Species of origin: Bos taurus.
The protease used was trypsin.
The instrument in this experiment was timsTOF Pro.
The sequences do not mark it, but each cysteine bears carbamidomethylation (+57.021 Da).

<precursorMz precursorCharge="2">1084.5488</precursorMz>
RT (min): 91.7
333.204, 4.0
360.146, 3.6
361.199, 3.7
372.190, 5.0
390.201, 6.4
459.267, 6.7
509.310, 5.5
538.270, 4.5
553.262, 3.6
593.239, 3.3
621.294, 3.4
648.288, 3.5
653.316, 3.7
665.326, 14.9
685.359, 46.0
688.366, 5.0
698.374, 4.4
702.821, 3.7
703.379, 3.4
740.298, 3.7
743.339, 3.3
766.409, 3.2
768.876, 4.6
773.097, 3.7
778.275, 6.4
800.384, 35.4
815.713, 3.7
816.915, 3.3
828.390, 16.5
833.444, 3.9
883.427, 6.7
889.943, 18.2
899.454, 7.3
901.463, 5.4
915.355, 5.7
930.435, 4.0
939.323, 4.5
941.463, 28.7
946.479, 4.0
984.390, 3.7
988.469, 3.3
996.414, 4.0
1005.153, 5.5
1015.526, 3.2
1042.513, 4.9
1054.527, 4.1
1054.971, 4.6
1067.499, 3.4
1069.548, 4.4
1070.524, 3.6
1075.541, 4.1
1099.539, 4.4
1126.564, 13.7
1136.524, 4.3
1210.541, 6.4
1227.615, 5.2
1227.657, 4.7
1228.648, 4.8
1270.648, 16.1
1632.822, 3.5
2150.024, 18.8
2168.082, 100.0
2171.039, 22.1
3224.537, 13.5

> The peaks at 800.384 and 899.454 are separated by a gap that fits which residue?
The match is valine (V): gap 99.070, residue mass 99.068.

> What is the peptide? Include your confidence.
FLEFQYLTGGLVDPEVQGR (firm)

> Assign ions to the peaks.
m/z 459.267: y4
m/z 685.359: y6
m/z 800.384: y7
m/z 899.454: y8
m/z 1069.548: y10
m/z 1126.564: y11
m/z 1227.615: y12
m/z 889.943: y16^2+
m/z 390.201: b3
m/z 665.326: b5
m/z 828.390: b6
m/z 941.463: b7
m/z 1042.513: b8
m/z 1099.539: b9
m/z 372.190: b3-H2O
m/z 648.288: b5-NH3
m/z 1075.541: prec-H2O^2+
m/z 2168.082: prec

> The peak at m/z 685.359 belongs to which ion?
m/z 685.359 is assigned as y6, that is, the last 6 residues (PEVQGR), charge 1+.

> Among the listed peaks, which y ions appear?
y4, y6, y7, y8, y10, y11, y12 and y16.

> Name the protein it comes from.
Desmoplakin (DSP, E1BKT9), residues 2744 to 2762.